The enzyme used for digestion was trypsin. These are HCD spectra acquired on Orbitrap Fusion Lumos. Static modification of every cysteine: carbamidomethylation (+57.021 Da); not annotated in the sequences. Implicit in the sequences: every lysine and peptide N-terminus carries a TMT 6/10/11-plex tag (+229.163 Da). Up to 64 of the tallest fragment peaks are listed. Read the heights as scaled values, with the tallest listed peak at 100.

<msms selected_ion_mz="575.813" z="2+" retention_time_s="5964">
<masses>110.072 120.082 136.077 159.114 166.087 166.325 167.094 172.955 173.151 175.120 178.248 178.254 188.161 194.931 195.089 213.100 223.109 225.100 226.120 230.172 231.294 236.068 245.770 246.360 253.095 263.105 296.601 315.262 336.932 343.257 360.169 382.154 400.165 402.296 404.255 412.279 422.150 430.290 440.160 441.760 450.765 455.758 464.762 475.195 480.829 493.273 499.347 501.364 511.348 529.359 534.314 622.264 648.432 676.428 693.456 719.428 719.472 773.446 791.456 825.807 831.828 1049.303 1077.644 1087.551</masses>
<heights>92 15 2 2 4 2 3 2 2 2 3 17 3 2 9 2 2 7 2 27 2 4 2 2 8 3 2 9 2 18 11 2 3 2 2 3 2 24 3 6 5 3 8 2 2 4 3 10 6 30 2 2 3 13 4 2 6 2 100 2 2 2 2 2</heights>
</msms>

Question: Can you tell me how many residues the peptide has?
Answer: A total of 8 residues.

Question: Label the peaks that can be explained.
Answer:
110.07,Imm-H
120.08,Imm-F
166.09,y1
167.09,internal-HG-CO
195.09,internal-HG
223.11,y2
225.10,internal-DH-CO
230.17,intact tag
253.10,internal-DH
263.11,internal-FD
315.26,a1
343.26,b1
360.17,y3
400.17,internal-FDH
402.30,a2
412.28,b2-H2O
430.29,b2
455.76,b6-H2O^2
464.76,b6^2
475.20,y4
493.27,b7^2
501.36,a3
511.35,b3-H2O
529.36,b3
622.26,y5
648.43,a4
676.43,b4
773.45,b5-H2O
791.46,b5

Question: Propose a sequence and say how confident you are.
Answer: {"ISVFDHGF": "almost certain"}